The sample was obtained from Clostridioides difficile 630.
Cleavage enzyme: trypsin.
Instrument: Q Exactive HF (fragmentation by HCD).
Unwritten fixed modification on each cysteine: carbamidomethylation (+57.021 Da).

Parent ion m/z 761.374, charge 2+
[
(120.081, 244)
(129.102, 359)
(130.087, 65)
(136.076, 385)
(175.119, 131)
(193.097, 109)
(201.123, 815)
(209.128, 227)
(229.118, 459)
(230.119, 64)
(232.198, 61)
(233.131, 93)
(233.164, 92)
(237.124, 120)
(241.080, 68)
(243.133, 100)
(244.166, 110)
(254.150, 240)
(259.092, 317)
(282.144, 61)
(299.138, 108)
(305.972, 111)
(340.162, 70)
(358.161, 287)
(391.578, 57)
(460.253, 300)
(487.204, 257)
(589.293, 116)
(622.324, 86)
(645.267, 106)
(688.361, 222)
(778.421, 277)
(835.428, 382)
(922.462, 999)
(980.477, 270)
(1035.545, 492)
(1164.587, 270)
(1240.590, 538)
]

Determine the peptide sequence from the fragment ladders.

For the precursor at m/z 761.374 in charge state 2+, the neutral mass is 1520.733 Da.

From a start of water plus a proton (19.018), the y ions read from the C-terminal end:
y1 175.119: +156.101 = R
y ion 460.253: +285.134 = a gap that may be E + R, or V + W (this step gives no order)
y ion 589.293: +129.040 = E
y ion 688.361: +99.068 = V
y ion 835.428: +147.067 = F
y ion 922.462: +87.034 = S
y ion 1035.545: +113.083 = L/I
y ion 1164.587: +129.042 = E
Step from the final y ion to the whole peptide (MH+): 357.15 = an unread stretch

b ladder as read from the N-terminus, with a proton (1.007) as the base:
b2 229.118: +228.111 = a gap that may be D + L/I, or E + V, or M + P (this step gives no order)
b3 358.161: +129.043 = E
b4 487.204: +129.043 = E

So far the sequence reads [228.111]EELSFVE[285.134]R, with masses in place of the unread parts. L = Leu or Ile.

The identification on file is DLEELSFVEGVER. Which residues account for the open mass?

- DL: calculated 228.111, observed 228.111
- GVE: calculated 285.132, observed 285.134
The whole peptide comes to 1520.736 Da, against 1520.733 measured.

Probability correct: 99%
Matched peaks: 175.119 = y1; 460.253 = y4; 589.293 = y5; 688.361 = y6; 835.428 = y7; 922.462 = y8; 1035.545 = y9; 1164.587 = y10; 229.118 = b2; 358.161 = b3; 487.204 = b4; 201.123 = a2; 241.080 = internal-EE-H2O; 243.133 = internal-LE; 259.092 = internal-EE; 120.081 = imm(F); 230.119 = b2 M+1